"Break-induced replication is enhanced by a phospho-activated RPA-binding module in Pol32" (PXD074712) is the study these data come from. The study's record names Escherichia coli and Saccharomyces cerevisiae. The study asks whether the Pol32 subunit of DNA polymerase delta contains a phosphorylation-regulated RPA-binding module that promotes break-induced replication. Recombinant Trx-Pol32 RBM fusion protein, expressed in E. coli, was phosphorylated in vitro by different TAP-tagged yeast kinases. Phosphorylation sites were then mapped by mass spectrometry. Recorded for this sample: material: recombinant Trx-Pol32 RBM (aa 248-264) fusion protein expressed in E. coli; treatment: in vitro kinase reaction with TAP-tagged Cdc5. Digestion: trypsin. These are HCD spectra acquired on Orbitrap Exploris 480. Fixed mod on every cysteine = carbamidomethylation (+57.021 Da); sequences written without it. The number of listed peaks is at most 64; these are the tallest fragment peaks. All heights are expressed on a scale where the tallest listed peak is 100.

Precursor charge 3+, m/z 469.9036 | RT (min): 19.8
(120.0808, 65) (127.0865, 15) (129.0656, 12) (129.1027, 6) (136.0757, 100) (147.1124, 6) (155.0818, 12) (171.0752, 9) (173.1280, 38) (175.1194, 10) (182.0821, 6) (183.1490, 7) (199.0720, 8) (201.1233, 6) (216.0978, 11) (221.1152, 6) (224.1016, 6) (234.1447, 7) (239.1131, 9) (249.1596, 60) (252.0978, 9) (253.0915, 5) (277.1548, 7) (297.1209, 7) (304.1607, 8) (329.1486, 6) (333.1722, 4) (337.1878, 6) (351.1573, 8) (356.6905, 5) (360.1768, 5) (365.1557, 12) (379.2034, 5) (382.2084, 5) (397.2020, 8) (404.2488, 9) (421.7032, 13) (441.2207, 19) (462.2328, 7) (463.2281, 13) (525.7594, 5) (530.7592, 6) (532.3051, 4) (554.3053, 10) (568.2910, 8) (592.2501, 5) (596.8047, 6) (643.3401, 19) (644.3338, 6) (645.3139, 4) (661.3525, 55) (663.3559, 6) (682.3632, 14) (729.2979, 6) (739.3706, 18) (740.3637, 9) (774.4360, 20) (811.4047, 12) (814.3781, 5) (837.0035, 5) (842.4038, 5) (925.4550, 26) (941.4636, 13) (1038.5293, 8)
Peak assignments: y1 = 175.12 | y2 = 304.16 | y3 = 441.22 | y3++ = 221.12 | y4 = 554.31 | y5 = 682.36 | y6 = 811.40 | y7 = 925.46 | y7++ = 463.23 | y8 = 1038.53 | y9++ = 568.29 | y10++ = 596.80 | b2 = 216.10 | y5-NH3++ = 333.17 | y6-H2O++ = 397.20 | y11-NH3++ = 645.31 | b2-NH3 = 199.07 | int NGPL = 382.21
Best hit: TNGPLNEQLHER
Confidence: 99%
Modified residues: none | Molecular formula: C58H94N20O21 | Theoretical neutral mass: 1406.6902 Da | Mass error: -0.9 ppm | Intensity explained: 22% | Cleavages seen: 10 of 11 | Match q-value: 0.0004 | From protein: Disulfide-bond oxidoreductase YghU (yghU, Q46845) | Location: 261-272 | Precursor neutral mass: 1406.689 Da